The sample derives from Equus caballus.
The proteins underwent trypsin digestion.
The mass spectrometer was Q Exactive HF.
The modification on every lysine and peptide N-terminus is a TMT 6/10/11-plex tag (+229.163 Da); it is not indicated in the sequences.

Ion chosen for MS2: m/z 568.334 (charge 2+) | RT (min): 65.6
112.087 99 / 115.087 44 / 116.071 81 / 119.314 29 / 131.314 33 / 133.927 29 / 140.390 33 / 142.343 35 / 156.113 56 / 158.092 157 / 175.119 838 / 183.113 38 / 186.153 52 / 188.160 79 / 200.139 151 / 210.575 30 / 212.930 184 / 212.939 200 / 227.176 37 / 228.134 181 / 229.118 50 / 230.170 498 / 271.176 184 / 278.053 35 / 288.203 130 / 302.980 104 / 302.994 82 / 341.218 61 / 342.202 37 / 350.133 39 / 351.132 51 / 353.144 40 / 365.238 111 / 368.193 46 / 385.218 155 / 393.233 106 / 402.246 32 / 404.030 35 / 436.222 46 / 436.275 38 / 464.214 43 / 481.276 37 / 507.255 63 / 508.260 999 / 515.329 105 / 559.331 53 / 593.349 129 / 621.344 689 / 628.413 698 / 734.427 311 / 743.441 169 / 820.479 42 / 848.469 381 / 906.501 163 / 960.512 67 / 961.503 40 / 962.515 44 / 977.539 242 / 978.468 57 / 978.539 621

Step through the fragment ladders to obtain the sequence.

Neutral mass 1134.653 Da (precursor m/z 568.334, 2+).

With water plus a proton (19.018) as the starting point, the y ladder from the C-terminus reads:
y1 175.119: +156.101 = R
y2 288.203: +113.084 = L/I
y3 402.246: +114.043 = N
y4 515.329: +113.083 = L/I
y5 628.413: +113.084 = L/I
y6 743.441: +115.028 = D
Step from the final y ion to the whole peptide (MH+): 392.22 = Y with the terminal +229.16

Reading the b ions from the N-terminus, with a proton (1.007) as the start:
b1 393.233: +392.226 = Y with the terminal +229.16
b2 508.260: +115.027 = D
b3 621.344: +113.084 = L/I
b4 734.427: +113.083 = L/I
b5 848.469: +114.042 = N
What remains between the final b ion and the whole peptide (MH+, less water)? 269.18 = a mass that would fit L/I + R

Match = YDIINLR, mass (calc.) = 1134.660 Da. Caveat: nothing in these steps tells L from I.

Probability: 0.99
Assigned peaks: 112.09 imm. R-NH3 | 158.09 y1-NH3+ | 175.12 y1+ | 200.14 internal-IN-CO | 227.18 internal-II | 228.13 internal-IN | 229.12 internal-DI | 230.17 tag ion | 271.18 y2-NH3+ | 288.20 y2+ | 341.22 internal-IIN | 342.20 internal-DII | 365.24 a1+ | 385.22 y3-NH3+ | 393.23 b1+ | 402.25 y3+ | 508.26 b2+ | 515.33 y4+ | 559.33 prec-H2O++ | 593.35 a3+ | 621.34 b3+ | 628.41 y5+ | 734.43 b4+ | 743.44 y6+ | 820.48 a5+ | 848.47 b5+